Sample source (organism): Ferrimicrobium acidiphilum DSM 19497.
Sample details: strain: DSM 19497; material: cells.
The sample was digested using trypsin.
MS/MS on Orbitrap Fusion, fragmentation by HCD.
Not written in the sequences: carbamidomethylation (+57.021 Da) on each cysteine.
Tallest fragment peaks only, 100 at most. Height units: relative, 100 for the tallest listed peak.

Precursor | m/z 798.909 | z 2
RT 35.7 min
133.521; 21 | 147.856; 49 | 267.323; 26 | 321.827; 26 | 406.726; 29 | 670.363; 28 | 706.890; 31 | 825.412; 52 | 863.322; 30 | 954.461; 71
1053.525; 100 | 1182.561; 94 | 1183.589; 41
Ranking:
1) ISTLEVESALVDHPS (good, 90%)
Monoisotopic mass: 1595.8043 Da; Share of listed intensity explained: 53%; Backbone bonds with an ion: 4 of 14; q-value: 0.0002; From protein: Acetate--CoA ligase (acsA2, A0A0D8FRT3); Position in protein: 534-548; Protein's organism: Ferrimicrobium acidiphilum
Explained peaks: 825.412 is y8, 954.461 is y9, 1053.525 is y10, 1182.561 is y11